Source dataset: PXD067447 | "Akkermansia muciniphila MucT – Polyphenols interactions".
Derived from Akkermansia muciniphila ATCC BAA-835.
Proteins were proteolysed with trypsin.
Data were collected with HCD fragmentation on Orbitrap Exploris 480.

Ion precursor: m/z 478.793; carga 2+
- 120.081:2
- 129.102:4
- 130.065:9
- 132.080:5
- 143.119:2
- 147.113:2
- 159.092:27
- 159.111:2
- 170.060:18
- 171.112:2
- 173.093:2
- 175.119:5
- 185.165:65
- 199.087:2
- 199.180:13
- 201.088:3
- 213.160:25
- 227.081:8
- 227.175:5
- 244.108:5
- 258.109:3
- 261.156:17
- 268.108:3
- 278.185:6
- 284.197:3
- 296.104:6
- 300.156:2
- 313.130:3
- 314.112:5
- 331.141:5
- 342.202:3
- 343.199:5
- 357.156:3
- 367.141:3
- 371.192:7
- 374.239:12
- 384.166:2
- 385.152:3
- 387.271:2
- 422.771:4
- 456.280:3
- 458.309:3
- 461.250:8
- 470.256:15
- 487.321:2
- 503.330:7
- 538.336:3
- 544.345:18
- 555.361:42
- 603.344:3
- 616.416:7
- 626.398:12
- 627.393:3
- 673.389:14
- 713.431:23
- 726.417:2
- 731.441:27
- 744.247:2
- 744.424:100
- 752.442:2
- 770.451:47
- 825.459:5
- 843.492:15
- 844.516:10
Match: LVAEGLIGGK - 99%
Theoretical neutral mass: 955.5702 Da | Matched intensity: 50% | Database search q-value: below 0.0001 | Source protein: Glycoside hydrolase family 2 sugar binding (Amuc_0539, B2UP07) | Residues: 718-727 | Species: Akkermansia muciniphila | Measured neutral mass: 955.571 Da | Stretches of unproven order: none
Identified fragments:
- 120.081:2 (unknown)
- 129.102:4 (y1-H2O)
- 130.065:9 (unknown)
- 132.080:5 (unknown)
- 143.119:2 (internal-VA-CO)
- 147.113:2 (y1)
- 159.092:27 (unknown)
- 159.111:2 (unknown)
- 170.060:18 (unknown)
- 171.112:2 (internal-VA)
- 173.093:2 (internal-AE-CO)
- 175.119:5 (unknown)
- 185.165:65 (a2)
- 199.087:2 (unknown)
- 199.180:13 (internal-LI-CO)
- 201.088:3 (internal-AE)
- 213.160:25 (b2)
- 227.081:8 (unknown)
- 227.175:5 (internal-LI)
- 244.108:5 (unknown)
- 258.109:3 (internal-AEG)
- 261.156:17 (y3)
- 268.108:3 (unknown)
- 278.185:6 (unknown)
- 284.197:3 (b3)
- 296.104:6 (unknown)
- 300.156:2 (internal-VAE)
- 313.130:3 (unknown)
- 314.112:5 (unknown)
- 331.141:5 (unknown)
- 342.202:3 (unknown)
- 343.199:5 (unknown)
- 357.156:3 (unknown)
- 367.141:3 (unknown)
- 371.192:7 (internal-AEGL)
- 374.239:12 (y4)
- 384.166:2 (unknown)
- 385.152:3 (unknown)
- 387.271:2 (unknown)
- 422.771:4 (unknown)
- 456.280:3 (unknown)
- 458.309:3 (unknown)
- 461.250:8 (unknown)
- 470.256:15 (b5)
- 487.321:2 (y5)
- 503.330:7 (unknown)
- 538.336:3 (unknown)
- 544.345:18 (y6)
- 555.361:42 (unknown)
- 603.344:3 (unknown)
- 616.416:7 (unknown)
- 626.398:12 (unknown)
- 627.393:3 (unknown)
- 673.389:14 (y7)
- 713.431:23 (unknown)
- 726.417:2 (y8-H2O)
- 731.441:27 (unknown)
- 744.247:2 (unknown)
- 744.424:100 (y8)
- 752.442:2 (unknown)
- 770.451:47 (unknown)
- 825.459:5 (unknown)
- 843.492:15 (y9)
- 844.516:10 (unknown)
Probably mixed in: WGSAPALVR [z=2] - y1 175.119, b2 244.108, b3 331.141, y3 387.271, y4 458.309, y5 555.361, y6 626.398, y7 713.431, y8 770.451